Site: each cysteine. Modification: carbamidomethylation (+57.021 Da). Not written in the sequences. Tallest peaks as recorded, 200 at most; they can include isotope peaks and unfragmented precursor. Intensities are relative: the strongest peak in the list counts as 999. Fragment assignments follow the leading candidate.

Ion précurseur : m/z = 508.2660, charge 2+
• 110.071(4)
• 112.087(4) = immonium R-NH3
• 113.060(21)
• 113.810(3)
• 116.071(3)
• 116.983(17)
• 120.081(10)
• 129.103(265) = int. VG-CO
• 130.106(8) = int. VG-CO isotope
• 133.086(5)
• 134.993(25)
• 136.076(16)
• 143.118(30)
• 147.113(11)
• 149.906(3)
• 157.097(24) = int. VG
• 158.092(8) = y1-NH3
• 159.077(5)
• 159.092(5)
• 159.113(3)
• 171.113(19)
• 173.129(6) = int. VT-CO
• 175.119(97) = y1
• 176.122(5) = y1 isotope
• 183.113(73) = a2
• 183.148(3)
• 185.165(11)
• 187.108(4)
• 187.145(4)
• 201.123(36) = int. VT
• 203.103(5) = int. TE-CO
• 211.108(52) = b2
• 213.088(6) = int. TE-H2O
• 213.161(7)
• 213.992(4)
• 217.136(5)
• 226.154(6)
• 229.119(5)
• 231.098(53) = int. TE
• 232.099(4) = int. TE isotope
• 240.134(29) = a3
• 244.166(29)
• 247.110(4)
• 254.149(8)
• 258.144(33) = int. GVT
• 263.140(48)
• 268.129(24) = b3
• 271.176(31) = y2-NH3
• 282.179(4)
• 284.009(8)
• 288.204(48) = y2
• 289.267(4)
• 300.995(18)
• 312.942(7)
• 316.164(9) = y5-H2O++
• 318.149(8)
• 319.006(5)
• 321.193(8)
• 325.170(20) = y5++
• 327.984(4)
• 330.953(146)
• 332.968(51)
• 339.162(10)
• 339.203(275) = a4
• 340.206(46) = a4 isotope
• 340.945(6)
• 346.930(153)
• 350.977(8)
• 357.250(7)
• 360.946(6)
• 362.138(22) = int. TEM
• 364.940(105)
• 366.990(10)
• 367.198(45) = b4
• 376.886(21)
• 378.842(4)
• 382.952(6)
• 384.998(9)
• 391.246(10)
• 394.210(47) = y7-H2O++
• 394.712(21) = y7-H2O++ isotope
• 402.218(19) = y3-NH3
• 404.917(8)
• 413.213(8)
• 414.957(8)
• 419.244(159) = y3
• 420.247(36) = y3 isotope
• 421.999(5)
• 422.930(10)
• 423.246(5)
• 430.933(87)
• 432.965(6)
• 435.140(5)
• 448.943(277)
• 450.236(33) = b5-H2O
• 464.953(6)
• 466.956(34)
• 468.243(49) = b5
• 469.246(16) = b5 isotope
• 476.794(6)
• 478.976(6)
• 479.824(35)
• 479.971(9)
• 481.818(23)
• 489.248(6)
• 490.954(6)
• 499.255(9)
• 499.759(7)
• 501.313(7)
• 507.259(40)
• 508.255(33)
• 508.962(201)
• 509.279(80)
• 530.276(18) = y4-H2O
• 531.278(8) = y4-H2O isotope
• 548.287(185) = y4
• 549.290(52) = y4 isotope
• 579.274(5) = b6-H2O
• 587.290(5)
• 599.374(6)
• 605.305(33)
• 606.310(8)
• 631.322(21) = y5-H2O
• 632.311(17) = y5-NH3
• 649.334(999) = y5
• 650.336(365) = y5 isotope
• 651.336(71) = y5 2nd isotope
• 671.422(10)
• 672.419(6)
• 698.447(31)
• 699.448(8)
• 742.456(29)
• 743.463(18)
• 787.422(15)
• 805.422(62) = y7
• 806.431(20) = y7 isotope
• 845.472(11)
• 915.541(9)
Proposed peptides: {"(-17.03)-QVGVTEMLR": "99%"}
Formula: C43H74N12O14S
Theoretical neutral mass: 1014.5168 Da
Bonds covered: 7 of 8
Protein: Tubulin polyglutamylase complex subunit 1 (TPGS1, Q6ZTW0)
Position in protein: 41-49
Order not fixed by the main ion series: Q1-V2

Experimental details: Organism(s): Homo sapiens. Proteins were digested with trypsin. How were the ions fragmented? By HCD.